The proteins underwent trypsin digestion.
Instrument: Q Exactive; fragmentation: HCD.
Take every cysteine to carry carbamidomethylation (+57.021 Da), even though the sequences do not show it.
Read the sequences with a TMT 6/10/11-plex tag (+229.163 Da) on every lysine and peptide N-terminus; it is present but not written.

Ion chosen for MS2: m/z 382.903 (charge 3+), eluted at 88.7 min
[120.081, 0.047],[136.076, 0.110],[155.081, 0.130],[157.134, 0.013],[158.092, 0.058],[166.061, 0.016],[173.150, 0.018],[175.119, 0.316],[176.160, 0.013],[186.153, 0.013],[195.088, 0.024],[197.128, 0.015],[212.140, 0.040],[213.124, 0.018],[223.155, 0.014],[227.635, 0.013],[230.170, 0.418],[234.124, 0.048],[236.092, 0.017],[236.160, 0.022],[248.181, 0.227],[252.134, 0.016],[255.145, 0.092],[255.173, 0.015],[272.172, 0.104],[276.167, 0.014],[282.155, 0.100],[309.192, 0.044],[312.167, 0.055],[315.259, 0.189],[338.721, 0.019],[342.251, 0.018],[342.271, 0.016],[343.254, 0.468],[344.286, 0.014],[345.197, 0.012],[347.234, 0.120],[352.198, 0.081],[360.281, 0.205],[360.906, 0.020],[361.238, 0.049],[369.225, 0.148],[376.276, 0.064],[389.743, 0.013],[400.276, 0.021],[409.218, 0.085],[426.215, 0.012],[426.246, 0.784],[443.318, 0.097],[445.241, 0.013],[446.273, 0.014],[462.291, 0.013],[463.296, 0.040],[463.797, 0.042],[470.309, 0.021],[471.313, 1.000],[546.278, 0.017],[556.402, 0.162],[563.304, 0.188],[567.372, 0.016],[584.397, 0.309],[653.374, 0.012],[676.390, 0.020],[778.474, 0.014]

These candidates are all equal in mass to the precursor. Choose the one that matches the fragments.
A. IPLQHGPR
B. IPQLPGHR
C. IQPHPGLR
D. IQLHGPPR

Answer: D
How many b and y ions match? 3 for A, 2 for B, 4 for C and 12 for D.

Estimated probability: 0.99
Ion assignments:
- GP internal, 155.081
- y1-NH3, 158.092
- y1, 175.119
- HG internal, 195.088
- tag ion, 230.170
- GPP internal, 252.134
- y2-NH3, 255.145
- y2, 272.172
- y5^2, 282.155
- a1, 315.259
- b1, 343.254
- y3-NH3, 352.198
- y3, 369.225
- b5^2, 389.743
- y4-NH3, 409.218
- y4, 426.246
- a2, 443.318
- b2, 471.313
- y5-NH3, 546.278
- a3, 556.402
- y5, 563.304
- b3-NH3, 567.372
- b3, 584.397
- y6, 676.390
- b5, 778.474